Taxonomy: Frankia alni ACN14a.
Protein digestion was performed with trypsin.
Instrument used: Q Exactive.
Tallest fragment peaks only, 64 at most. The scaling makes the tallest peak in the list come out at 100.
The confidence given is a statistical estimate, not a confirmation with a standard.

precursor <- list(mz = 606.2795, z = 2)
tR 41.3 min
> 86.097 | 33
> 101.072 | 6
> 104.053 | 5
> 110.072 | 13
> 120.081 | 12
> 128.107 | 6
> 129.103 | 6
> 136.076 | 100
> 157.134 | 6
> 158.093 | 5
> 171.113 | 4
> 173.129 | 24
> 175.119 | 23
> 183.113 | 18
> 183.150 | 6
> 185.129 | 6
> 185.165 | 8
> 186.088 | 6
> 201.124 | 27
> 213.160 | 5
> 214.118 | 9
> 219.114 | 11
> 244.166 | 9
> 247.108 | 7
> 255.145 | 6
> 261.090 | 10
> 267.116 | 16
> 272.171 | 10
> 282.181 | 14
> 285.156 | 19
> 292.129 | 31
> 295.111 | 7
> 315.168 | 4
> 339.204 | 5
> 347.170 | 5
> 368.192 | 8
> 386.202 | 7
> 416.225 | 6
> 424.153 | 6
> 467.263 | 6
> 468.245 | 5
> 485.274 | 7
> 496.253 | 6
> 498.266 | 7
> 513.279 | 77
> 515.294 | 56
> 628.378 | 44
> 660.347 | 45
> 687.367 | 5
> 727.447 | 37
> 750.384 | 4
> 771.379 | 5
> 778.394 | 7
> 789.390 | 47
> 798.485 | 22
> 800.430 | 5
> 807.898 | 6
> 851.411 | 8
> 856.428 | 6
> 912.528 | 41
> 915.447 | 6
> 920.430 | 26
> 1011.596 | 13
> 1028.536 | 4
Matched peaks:
ion	m/z
y1	175.119
y2	272.171
y4	416.225
y5	513.279
y6	660.347
y7	789.390
y8	920.430
b3	292.129
y1-NH3	158.093
y2-NH3	255.145
y5-NH3	496.253
y7-H2O	771.379
a2	101.072
internal ME	261.090
internal YM-CO	267.116
internal YM	295.111
internal YME	424.153
Imm-M	104.053
Imm-F	120.081
Imm-Y	136.076
Match: GAYMEFPGSPR
Conf.: 99%
PTMs: none; Monoisotopic mass: 1210.5441 Da; Mass error: +0.3 ppm; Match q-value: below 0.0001; Organism: Frankia alni; Order not shown by the fragments: G1-Y3, G8-S9
Likely also present: VTVNAVLPGSVR/2 at m/z 606.36, with b2 201.124, b5 485.274, y5 515.294, y6 628.378, y7 727.447, y8 798.485, y9 912.528, y10 1011.596